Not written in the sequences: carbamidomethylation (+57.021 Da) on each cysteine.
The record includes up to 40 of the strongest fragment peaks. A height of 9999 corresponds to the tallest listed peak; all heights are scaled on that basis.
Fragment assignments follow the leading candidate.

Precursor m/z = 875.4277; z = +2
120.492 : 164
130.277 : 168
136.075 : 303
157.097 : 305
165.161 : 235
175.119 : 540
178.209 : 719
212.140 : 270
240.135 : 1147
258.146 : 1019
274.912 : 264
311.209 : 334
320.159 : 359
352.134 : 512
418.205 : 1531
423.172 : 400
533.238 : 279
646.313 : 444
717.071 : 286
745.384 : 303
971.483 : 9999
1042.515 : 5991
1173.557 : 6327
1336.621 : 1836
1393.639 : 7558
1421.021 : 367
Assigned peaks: 175.12 = y1+ +R; 418.21 = y3+ +NE; 646.31 = y5+ +ID; 745.38 = y6+ +V; 971.48 = y8+ +PE; 1042.52 = y9+ +A; 1173.56 = y10+ +M; 1336.62 = y11+ +Y; 1393.64 = y12+ +G; 157.10 = b2+ +VG; 258.15 = b3+ +T; 240.14 = b3-H2O+; 320.16 = int(VGY); 352.13 = int(GYM); 423.17 = int(GYMA); 136.08 = imm Y
ID: VGTVGYMAPEVIDNER (very high)
Modifications: none
Formula: C75H120N20O26S
Monoisotopic mass: 1748.8403 Da
Backbone bonds with an ion: 11 of 15
Observed mass: 1748.841 Da
Stretches of unproven order: V1-G2, P9-E10, I12-D13, N14-E15

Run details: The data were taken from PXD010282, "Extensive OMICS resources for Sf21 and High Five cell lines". The study's record names Spodoptera frugiperda and Trichoplusia ni. Sample conditions: strain: High Five; material: cells; extract: tryptic peptides, high pH reversed-phase prefractionated; method: MaxQuant Andromeda peak list, HCD FTMS. The digest was prepared with trypsin. Multiply charged fragments may be listed at their singly charged m/z, since the data were charge-deconvoluted.